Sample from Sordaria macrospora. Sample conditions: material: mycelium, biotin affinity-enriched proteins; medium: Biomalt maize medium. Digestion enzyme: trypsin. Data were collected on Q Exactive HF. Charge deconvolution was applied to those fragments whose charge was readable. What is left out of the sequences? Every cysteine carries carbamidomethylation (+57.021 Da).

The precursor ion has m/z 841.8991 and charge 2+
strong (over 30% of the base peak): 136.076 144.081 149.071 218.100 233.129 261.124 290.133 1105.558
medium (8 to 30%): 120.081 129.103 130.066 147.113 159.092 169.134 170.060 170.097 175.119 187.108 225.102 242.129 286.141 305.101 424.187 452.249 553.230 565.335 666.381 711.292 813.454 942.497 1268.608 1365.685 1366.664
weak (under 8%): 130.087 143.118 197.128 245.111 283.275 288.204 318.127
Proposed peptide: WMPYYEFTLFGTK (99%)
Elemental formula: C84H111N15O20S
Monoisotopic mass: 1681.7851 Da
Mass error: -0.8 ppm
Explained intensity: 41%
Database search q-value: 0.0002
Source protein: OPT oligopeptide transporter (SMACR_03063, A0A8S8ZU29)
Location: 206-218
Species: Sordaria macrospora
Labelled peaks:
a2	290.13
y9	1105.56
immonium Y	136.08
immonium F	120.08
immonium W	159.09
y4	452.25
y7	813.45
y8	942.50
y1-H2O	129.10
y11	1365.69
y10	1268.61
y1	147.11
int PYYE	553.23
y6	666.38
y5	565.34
int PYY	424.19
b2	318.13
y1-NH3	130.09